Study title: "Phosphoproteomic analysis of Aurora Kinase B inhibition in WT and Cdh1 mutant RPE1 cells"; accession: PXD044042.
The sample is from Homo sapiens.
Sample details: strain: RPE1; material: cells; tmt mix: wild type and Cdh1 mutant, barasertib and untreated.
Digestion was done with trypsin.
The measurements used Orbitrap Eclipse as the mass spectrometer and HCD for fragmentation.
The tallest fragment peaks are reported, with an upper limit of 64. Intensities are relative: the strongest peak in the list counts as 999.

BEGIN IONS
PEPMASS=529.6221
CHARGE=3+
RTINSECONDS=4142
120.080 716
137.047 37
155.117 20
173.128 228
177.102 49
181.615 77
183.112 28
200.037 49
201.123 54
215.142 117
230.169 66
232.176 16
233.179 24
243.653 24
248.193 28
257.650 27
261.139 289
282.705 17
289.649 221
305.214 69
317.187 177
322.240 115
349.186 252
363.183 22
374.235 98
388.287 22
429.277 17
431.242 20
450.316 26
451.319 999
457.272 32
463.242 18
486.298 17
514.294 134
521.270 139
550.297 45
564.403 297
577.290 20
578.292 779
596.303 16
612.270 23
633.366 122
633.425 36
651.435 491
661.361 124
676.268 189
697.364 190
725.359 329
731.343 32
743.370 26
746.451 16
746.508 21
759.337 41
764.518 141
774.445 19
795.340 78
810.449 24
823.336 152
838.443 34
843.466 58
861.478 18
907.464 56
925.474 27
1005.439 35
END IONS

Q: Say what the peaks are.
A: 451.32 -> y1 | 564.40 -> y2 | 282.71 -> y2++ | 651.44 -> y3 | 764.52 -> y4 | 676.27 -> b3 | 823.34 -> b4 | 633.43 -> y3-H2O | 746.51 -> y4-H2O | 521.27 -> b2-H3PO4 | 578.29 -> b3-H3PO4 | 612.27 -> b3-CH4SO | 725.36 -> b4-H3PO4 | 759.34 -> b4-CH4SO | 838.44 -> b5-H3PO4 | 925.47 -> b6-H3PO4 | 1005.44 -> b6-H2O | 795.34 -> a4 | 173.13 -> internal LS-CO | 183.11 -> internal LS-H2O | 201.12 -> internal LS | 120.08 -> immonium F | 305.21 -> cleaved tag

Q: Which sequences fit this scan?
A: [+304.2071]-S[+79.9663]M[+15.9949]GFLSIK[+304.2071] (confidence 99%)

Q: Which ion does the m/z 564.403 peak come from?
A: Peak at m/z 564.403, assigned y2: the last 2 residues (IK), charge 1+.